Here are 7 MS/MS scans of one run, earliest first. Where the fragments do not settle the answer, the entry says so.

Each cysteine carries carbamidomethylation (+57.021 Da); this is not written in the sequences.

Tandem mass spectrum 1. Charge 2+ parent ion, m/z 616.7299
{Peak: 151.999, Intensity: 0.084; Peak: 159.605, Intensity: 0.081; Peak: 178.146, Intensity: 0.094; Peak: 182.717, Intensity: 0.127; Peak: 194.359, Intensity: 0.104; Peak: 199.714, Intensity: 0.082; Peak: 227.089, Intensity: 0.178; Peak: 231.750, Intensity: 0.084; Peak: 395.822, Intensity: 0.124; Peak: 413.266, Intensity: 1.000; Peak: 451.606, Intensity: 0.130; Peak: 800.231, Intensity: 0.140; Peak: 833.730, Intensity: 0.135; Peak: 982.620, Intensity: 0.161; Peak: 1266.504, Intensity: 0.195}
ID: no reliable match

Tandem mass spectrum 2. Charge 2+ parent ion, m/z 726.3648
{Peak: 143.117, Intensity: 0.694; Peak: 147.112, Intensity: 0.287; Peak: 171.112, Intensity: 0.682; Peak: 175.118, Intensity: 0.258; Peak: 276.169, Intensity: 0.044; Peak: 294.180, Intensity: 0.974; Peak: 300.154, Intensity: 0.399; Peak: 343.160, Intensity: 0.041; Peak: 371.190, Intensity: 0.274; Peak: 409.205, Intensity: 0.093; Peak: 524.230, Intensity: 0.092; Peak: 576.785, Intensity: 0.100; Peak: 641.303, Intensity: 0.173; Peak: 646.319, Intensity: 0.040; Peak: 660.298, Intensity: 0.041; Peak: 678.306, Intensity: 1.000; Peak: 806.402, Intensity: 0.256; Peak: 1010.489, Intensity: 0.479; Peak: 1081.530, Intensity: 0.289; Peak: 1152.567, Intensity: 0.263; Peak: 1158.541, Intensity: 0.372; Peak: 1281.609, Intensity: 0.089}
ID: none found

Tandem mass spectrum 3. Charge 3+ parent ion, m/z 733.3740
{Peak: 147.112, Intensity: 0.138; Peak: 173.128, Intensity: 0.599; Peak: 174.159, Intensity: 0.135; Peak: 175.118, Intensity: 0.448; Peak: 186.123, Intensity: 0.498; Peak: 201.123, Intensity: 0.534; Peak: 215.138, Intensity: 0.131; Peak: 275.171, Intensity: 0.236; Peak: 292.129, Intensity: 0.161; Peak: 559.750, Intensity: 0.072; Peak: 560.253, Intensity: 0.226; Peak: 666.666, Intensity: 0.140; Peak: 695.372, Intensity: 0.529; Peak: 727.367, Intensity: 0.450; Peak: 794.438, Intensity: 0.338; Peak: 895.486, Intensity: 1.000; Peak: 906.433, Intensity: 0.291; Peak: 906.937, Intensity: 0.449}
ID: unidentified

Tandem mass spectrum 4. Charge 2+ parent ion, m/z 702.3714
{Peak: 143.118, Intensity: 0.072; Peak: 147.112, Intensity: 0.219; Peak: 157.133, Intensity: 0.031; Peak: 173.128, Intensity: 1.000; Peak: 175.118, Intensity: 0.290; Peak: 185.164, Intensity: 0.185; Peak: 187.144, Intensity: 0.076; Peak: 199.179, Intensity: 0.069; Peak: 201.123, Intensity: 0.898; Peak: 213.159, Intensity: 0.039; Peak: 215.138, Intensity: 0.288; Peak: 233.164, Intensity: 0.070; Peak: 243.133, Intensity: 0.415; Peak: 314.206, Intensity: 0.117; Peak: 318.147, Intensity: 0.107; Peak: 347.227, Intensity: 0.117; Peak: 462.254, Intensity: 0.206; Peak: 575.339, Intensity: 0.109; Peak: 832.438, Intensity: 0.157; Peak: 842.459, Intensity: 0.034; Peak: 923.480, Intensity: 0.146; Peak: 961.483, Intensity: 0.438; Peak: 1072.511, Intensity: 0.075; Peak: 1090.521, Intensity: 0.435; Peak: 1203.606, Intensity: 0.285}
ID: SLLEEEQIDTVK
ID confidence: good, 90%
Chemical formula: C60H102N14O24
Annotated peaks:
147.112  y1+
347.227  y3+
462.254  y4+
575.339  y5+
832.438  y7+
961.483  y8+
1090.521  y9+
1203.606  y10+
201.123  b2+
314.206  b3+
1072.511  y9-H2O+
173.128  a2+
215.138  int LE-CO
243.133  int LE

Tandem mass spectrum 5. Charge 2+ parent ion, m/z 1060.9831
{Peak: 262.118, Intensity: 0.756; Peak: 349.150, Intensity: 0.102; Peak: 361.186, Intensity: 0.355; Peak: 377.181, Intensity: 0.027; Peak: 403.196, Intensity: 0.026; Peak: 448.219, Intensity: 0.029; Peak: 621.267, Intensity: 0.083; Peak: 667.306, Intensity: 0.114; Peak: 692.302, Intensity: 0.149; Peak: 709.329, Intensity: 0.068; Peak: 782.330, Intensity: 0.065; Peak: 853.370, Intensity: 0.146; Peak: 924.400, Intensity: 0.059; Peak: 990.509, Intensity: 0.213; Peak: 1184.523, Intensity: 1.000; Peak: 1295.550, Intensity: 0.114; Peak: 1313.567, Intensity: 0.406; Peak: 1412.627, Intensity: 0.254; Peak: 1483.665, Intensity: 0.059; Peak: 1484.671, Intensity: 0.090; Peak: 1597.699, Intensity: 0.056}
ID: FNVYNAVEPYAADCSTATK
ID confidence: firm, 99%
Chemical formula: C93H137N23O32S
Annotated peaks:
667.306  y6+
782.330  y7+
853.370  y8+
924.400  y9+
1184.523  y11+
1313.567  y12+
1412.627  y13+
1483.665  y14+
1597.699  y15+
262.118  b2+
361.186  b3+
709.329  b6+
1295.550  y12-H2O+
621.267  b5-NH3+
692.302  b6-NH3+
349.150  int YNA
377.181  int NVY
403.196  int PYAA
448.219  int VYNA
1484.671  y14+ M+1

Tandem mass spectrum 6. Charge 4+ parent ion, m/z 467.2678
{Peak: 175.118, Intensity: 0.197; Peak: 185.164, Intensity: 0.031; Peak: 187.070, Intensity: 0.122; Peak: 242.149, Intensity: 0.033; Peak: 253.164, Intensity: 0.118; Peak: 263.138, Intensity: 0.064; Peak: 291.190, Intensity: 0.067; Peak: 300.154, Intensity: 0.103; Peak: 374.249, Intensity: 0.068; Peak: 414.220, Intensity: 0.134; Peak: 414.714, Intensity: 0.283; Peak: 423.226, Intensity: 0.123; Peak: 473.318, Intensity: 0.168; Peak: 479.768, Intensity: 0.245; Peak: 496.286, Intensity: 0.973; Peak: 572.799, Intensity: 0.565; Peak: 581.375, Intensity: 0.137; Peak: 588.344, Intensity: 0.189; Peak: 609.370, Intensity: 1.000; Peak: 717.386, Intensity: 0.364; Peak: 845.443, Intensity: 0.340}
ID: LRPELLGEIQDEVAKR
ID confidence: firm, 99%
Chemical formula: C81H140N24O26
Annotated peaks:
175.118  y1+
374.249  y3+
473.318  y4+
717.386  y6+
845.443  y7+
423.226  y7++
479.768  y8++
572.799  y10++
496.286  b4+
609.370  b5+
414.220  y7-H2O++
414.714  y7-NH3++
253.164  b2-NH3+
581.375  a5+
187.070  int GE
242.149  int IQ
300.154  int LGE

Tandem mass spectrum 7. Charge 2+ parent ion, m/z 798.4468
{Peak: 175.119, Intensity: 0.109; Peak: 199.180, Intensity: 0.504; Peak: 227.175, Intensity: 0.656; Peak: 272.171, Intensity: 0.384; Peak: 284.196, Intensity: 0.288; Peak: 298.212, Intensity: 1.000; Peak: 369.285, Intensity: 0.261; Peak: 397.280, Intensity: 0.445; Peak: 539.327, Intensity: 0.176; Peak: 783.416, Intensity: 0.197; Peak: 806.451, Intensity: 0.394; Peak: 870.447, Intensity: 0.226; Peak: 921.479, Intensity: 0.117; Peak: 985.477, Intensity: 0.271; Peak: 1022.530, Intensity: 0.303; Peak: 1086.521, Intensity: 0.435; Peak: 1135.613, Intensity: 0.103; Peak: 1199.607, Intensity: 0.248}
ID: IIAVLTDSPM[Oxidation]PGIPR
ID confidence: firm, 98%
Chemical formula: C71H122N18O21S
Annotated peaks:
175.119  y1+
272.171  y2+
539.327  y5+
783.416  y7+
870.447  y8+
985.477  y9+
1086.521  y10+
1199.607  y11+
227.175  b2+
298.212  b3+
397.280  b4+
806.451  y8-CH4SO+
921.479  y9-CH4SO+
1022.530  y10-CH4SO+
1135.613  y11-CH4SO+
199.180  a2+
369.285  a4+
284.196  int IAV

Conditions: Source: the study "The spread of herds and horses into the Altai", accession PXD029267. Ancient human dental calculus from Bronze and Iron Age burials was analysed by shotgun proteomics to detect dietary (dairy) proteins and their animal sources over time. Samples span the Early Bronze Age to the Late Iron Age, and some individuals were extracted twice with different protocols. Dental calculus demineralised in 0.5 M EDTA, reduced, alkylated, trypsin digested via FASP (Z samples) or SP3 (DA samples), C18 StageTip clean-up; nanoLC C18 HSS T3, data-dependent HCD top-12 on Q Exactive or Q Exactive HF. Sample conditions: organism: Homo sapiens; material: dental calculus (ancient). The digest was prepared with trypsin. The instrument used was Q Exactive HF.